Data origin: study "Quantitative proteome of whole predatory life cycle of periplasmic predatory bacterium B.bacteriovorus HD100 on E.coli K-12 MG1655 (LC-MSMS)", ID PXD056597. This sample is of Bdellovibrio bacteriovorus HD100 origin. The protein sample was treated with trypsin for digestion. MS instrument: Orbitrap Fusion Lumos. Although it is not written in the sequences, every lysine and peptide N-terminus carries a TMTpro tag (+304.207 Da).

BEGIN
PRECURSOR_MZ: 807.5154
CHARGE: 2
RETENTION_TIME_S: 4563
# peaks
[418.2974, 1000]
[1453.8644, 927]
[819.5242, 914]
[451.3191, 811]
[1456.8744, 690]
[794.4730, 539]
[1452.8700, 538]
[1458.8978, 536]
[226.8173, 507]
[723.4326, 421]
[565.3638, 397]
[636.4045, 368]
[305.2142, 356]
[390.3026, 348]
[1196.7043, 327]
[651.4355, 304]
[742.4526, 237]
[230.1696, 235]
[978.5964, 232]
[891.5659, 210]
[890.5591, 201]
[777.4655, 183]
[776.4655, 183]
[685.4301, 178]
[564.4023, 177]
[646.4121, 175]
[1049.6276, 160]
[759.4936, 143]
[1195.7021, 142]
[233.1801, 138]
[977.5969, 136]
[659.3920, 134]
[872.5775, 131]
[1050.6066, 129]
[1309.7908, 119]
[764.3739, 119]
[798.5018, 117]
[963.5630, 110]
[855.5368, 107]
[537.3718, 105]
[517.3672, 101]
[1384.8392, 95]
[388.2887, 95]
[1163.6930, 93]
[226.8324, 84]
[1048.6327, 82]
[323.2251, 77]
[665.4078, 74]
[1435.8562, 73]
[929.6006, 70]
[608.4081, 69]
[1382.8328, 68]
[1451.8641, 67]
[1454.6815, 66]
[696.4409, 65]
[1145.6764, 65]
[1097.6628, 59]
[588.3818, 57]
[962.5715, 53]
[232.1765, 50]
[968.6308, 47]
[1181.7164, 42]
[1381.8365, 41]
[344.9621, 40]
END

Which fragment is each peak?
[(451.3191, "y1"), (588.3818, "y2"), (685.4301, "y3"), (742.4526, "y4"), (855.5368, "y5"), (968.6308, "y6"), (1097.6628, "y7"), (418.2974, "b1"), (517.3672, "b2"), (646.4121, "b3"), (759.4936, "b4"), (872.5775, "b5"), (929.6006, "b6"), (390.3026, "a1"), (798.5018, "precursor-H2O^2"), (305.2142, "intact tag")]

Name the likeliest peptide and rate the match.
LVELLGPHK - 0.99

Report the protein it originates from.
Lon protease (lon, Q6MH16), residues 604 to 612.

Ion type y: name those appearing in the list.
y1, y2, y3, y4, y5, y6 and y7.